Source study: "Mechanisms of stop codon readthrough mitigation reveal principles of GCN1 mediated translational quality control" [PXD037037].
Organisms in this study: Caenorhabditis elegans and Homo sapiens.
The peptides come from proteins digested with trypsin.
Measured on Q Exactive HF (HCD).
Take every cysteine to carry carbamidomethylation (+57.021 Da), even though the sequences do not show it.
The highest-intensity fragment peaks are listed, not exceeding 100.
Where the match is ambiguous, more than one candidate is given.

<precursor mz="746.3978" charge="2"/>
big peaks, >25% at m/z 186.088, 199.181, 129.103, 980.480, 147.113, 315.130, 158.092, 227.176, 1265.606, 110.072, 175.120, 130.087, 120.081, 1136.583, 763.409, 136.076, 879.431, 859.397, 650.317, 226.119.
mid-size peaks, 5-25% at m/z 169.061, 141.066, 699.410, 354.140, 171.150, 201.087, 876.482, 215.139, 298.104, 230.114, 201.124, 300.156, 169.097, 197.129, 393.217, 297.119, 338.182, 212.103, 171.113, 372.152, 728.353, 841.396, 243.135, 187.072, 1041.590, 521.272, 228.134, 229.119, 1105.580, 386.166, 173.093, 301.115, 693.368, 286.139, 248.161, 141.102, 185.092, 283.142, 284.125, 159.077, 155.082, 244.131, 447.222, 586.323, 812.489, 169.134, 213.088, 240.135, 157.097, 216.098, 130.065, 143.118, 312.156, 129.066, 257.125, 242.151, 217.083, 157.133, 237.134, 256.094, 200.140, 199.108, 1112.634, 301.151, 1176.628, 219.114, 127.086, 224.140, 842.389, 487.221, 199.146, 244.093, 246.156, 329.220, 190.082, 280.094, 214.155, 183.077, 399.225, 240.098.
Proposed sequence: LIEGVTGEQNIYR, probability 99%
Formula: C65H106N18O22
Calculated mass: 1490.7729 Da
Error: +5.5 ppm
Share of listed intensity explained: 29%
Backbone bonds with an ion: 6 of 12
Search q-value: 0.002
Source protein: VWFA domain-containing protein (vwa-8, Q19346)
Protein positions: 1583-1595
Measured neutral mass: 1490.781 Da
Order not fixed by the main ion series: E3-V5, G7-E8, Q9-I11
Assigned peaks: Y immonium = 136.076, y1-17 = 158.092, y1 = 175.120, a2 = 199.181, b2 = 227.176, EGV internal = 286.139, GEQ-18 internal = 297.119, IEG internal = 300.156, GEQ internal = 315.130, y2 = 338.182, EQN-18 internal = 354.140, EQN internal = 372.152, IEGV internal = 399.225, y5 = 693.368, y7 = 879.431, y8 = 980.480, y11 = 1265.606